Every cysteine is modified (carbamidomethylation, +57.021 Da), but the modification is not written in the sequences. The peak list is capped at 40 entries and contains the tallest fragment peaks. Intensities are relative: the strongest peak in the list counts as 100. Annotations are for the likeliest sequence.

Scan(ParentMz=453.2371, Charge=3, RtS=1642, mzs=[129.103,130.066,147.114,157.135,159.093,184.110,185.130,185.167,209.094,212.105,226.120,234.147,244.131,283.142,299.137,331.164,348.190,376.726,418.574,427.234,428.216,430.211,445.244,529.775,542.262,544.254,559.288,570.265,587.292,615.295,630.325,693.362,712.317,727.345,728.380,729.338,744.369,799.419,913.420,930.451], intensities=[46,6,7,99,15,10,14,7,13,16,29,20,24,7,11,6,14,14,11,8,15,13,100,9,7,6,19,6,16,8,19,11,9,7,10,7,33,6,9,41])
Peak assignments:
445.244	y4
157.135	a2
129.103	y1-H2O
930.451	y8
744.369	y7
244.131	internal DK
234.147	y2
630.325	y6
559.288	y5
212.105	internal NP
587.292	y10++
159.093	immonium W
428.216	y4-NH3
348.190	y3
185.130	b2
430.211	internal DKW
299.137	internal PNS
728.380	b6
184.110	internal NP-CO
913.420	y8-NH3
529.775	y9++
427.234	y4-H2O
727.345	y7-NH3
147.114	y1
283.142	internal ANP
542.262	y5-NH3
331.164	y3-NH3
544.254	internal DKWN
799.419	b7
Peptide matches:
1. AIDKWNANPNSK (0.99)
Molecular formula: C59H92N18O19
Theoretical neutral mass: 1356.6786 Da
Precursor error: +8.0 ppm
Bond coverage: 10 of 11
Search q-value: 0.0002
Observed mass: 1356.689 Da

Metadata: Proteins were digested with trypsin. The measurements used Orbitrap Fusion Lumos as the mass spectrometer and HCD for fragmentation.